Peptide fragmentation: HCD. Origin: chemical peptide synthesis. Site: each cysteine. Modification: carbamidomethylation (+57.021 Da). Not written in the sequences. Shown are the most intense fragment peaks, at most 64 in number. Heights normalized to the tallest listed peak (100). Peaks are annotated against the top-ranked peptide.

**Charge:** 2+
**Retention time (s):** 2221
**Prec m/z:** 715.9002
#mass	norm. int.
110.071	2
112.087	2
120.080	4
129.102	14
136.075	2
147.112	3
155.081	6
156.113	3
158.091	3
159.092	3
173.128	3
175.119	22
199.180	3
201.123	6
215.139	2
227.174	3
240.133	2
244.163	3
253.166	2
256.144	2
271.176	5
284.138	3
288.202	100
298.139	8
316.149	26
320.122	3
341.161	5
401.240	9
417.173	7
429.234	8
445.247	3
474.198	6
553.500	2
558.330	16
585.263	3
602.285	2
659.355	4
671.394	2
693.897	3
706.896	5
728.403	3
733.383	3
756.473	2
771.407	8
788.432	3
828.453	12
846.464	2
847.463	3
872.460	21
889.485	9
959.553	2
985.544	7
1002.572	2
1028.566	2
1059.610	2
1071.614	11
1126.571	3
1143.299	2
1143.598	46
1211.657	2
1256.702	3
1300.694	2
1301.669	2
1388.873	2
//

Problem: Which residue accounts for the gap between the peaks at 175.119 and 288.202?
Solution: Observed difference: 113.083. Matching residue: leucine or isoleucine (L/I). Residue mass: 113.084.

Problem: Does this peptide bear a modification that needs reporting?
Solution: No modification to report.

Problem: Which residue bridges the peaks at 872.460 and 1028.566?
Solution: Peak-to-peak difference 156.106; matches arginine (R), residue mass 156.101.

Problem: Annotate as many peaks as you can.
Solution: 175.119 -> y(1) +R, 288.202 -> y(2) +L, 788.432 -> y(7), 889.485 -> y(8) +T, 445.247 -> y(8)²⁺, 1002.572 -> y(9) +I, 558.330 -> y(10)²⁺ +L, 659.355 -> y(12)²⁺ +SD, 201.123 -> b(2) +IS, 316.149 -> b(3) +D, 429.234 -> b(4) +L, 872.460 -> b(9), 1028.566 -> b(10) +R, 1143.598 -> b(11) +D, 158.091 -> y(1)-NH3, 271.176 -> y(2)-NH3, 771.407 -> y(7)-NH3, 985.544 -> y(9)-NH3, 1300.694 -> y(12)-NH3, 298.139 -> b(3)-H2O, 1126.571 -> b(11)-NH3, 173.128 -> a(2), 401.240 -> a(4), 706.896 -> parent-H2O²⁺, 199.180 -> int. LI-CO, 215.139 -> int. IT, 227.174 -> int. LI, 112.087 -> R-NH3 immonium

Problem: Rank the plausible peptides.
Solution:
1. ISDLITGATRDLR [high]